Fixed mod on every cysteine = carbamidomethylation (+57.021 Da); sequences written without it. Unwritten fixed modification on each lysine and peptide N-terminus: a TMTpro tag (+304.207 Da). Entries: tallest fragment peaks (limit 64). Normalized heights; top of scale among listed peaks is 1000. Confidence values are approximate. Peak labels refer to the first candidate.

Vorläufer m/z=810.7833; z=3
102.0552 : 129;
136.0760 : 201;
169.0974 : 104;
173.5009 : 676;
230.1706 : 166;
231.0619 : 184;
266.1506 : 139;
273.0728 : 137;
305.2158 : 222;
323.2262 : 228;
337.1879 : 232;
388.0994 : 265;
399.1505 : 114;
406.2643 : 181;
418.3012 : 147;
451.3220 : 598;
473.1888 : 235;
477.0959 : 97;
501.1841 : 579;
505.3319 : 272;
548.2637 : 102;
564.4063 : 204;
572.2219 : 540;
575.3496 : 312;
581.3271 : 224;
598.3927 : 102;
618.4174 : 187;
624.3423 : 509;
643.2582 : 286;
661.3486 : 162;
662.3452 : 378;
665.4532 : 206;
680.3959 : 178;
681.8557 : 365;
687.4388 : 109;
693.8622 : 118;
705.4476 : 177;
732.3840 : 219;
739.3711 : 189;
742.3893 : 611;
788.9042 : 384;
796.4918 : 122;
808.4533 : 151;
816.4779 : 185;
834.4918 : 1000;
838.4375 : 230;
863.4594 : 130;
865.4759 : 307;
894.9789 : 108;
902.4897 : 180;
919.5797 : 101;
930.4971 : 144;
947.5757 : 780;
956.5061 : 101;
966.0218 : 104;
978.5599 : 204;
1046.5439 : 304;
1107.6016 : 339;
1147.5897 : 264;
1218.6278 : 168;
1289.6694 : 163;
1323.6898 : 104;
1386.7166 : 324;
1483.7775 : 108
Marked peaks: 548.2637 [y4] | 661.3486 [y5 +I] | 732.3840 [y6 +A] | 902.4897 [y8 +GL] | 1046.5439 [y10 +GS] | 1147.5897 [y11 +T] | 1218.6278 [y12 +A] | 1289.6694 [y13 +A] | 1386.7166 [y14 +P] | 693.8622 [y14^2] | 1483.7775 [y15 +P] | 742.3893 [y15^2] | 863.4594 [y17^2 +EL] | 406.2643 [b1 +T] | 505.3319 [b2 +V] | 618.4174 [b3 +L] | 705.4476 [b4 +S] | 834.4918 [b5 +E] | 947.5757 [b6 +L] | 687.4388 [b4-18] | 816.4779 [b5-18] | 919.5797 [a6] | 266.1506 [internal-PPA] | 337.1879 [internal-PPAA] | 102.0552 [imm. E] | 305.2158 [tag ion]
Proposed peptides:
1) TVLSELPPAATGSGLAINVCR	firm
Mods: only the fixed ones; Calculated mass: 2429.3273 Da; Mass error: +0.3 ppm; Bond coverage: 15 of 20; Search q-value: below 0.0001; Precursor neutral mass: 2429.328 Da; Order not shown by the fragments: G12-S13, G14-L15, N18-R21

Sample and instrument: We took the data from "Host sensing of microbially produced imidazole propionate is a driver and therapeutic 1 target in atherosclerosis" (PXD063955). The material is from Mus musculus. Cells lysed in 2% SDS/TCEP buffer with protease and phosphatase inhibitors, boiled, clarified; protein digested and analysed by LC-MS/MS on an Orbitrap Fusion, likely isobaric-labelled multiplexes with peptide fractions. Proteins were digested with trypsin. Run on Orbitrap Fusion, fragmented with HCD.